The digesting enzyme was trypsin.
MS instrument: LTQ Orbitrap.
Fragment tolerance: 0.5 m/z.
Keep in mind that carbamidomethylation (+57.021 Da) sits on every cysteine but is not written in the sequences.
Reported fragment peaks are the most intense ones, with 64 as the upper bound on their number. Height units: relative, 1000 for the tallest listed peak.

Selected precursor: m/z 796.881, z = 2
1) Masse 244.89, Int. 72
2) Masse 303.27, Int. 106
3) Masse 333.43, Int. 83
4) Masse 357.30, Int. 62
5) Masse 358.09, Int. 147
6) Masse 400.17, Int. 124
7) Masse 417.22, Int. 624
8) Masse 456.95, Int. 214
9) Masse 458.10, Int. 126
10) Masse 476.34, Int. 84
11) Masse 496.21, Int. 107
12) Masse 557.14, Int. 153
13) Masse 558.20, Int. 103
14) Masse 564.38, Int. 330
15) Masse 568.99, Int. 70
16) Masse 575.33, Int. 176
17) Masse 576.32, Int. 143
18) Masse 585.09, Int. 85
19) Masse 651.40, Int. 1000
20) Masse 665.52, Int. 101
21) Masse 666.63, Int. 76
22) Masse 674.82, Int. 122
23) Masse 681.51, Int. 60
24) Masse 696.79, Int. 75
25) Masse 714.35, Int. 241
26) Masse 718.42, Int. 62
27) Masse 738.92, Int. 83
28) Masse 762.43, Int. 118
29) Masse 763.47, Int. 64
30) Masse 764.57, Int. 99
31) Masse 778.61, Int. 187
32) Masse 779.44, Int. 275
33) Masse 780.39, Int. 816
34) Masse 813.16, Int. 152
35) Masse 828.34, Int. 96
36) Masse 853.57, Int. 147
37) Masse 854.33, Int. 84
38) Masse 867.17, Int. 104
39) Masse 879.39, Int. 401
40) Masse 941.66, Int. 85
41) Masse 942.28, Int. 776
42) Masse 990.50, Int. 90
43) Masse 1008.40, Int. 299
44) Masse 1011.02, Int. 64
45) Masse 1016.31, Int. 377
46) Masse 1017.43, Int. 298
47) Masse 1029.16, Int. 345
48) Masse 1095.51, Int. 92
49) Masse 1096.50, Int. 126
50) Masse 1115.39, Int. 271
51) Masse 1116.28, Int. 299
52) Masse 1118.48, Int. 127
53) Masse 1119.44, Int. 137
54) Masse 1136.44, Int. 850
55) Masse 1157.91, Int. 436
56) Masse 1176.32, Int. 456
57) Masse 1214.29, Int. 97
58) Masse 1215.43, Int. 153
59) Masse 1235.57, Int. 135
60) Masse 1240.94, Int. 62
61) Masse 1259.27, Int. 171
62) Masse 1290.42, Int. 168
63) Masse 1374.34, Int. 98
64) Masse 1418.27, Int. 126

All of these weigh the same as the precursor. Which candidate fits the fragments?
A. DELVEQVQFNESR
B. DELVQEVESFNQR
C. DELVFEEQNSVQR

(B)
Looking at matched b and y ions, we get 14 for A, 23 for B and 12 for C.

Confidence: high, 99%
Fragment ions: 244.89 (b2), 303.27 (y2), 358.09 (b3), 400.17 (y3-NH3), 417.22 (y3), 456.95 (b4), 557.14 (a5), 564.38 (y4), 568.99 (y9²⁺), 585.09 (b5), 651.40 (y5), 674.82 (y11²⁺), 714.35 (b6), 780.39 (y6), 813.16 (b7), 879.39 (y7), 942.28 (b8), 1008.40 (y8), 1029.16 (b9), 1118.48 (y9-H2O), 1119.44 (y9-NH3), 1136.44 (y9), 1176.32 (b10), 1235.57 (y10), 1290.42 (b11)